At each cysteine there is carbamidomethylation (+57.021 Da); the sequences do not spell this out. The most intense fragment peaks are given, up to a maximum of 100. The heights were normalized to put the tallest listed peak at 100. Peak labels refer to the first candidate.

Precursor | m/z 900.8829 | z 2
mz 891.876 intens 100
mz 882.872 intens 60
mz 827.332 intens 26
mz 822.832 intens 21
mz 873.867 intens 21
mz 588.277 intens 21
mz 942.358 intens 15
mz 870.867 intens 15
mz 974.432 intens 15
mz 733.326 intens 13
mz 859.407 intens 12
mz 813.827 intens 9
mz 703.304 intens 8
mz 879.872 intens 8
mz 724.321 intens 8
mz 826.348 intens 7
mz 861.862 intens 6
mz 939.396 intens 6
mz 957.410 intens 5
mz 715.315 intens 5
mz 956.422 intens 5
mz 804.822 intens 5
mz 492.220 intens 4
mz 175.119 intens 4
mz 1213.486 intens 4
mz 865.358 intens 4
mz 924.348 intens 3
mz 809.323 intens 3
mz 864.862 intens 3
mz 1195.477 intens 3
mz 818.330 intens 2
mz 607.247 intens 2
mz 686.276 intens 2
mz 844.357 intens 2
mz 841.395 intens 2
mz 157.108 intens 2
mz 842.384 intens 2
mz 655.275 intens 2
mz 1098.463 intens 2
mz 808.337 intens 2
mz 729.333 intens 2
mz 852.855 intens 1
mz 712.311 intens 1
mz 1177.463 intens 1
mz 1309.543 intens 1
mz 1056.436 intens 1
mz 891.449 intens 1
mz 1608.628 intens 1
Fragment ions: 157.11 = y1-H2O, 175.12 = y1, 492.22 = b4, 588.28 = y4, 607.25 = b10 2+, 655.28 = y10 2+, 686.28 = y5-NH3, 703.30 = y5, 712.31 = b6, 724.32 = y11-H2O 2+, 733.33 = y11 2+, 804.82 = b13-H2O 2+, 809.32 = b7-H2O, 813.83 = b13 2+, 827.33 = b7, 841.40 = y6-H2O, 842.38 = y6-NH3, 859.41 = y6, 891.88 = precursor-H2O 2+, 924.35 = b8-H2O, 942.36 = b8, 956.42 = y7-H2O, 957.41 = y7-NH3, 974.43 = y7, 1098.46 = b9, 1195.48 = b10-H2O, 1213.49 = b10, 1309.54 = y10, 1608.63 = b13-H2O
Interpretation: GYDRGYDDRDYYSR
Certainty: firm, 99%
Also possible: n/a
Chemical formula: C77H105N23O28
Calculated monoisotopic mass: 1799.7499 Da
Intensity explained: 62%
Protein match: Transformer-2 protein homolog beta (TRA2B, P62995)
Taxon: Homo sapiens
Precursor neutral mass: 1799.751 Da
Order not fixed by the main ion series: G1-D3, G5-Y6, Y11-S13

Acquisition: Species: Homo sapiens. The sample: strain: HEK293T; material: cells; treatment: control immunoprecipitation. The digest was prepared with trypsin. Fragmented using HCD.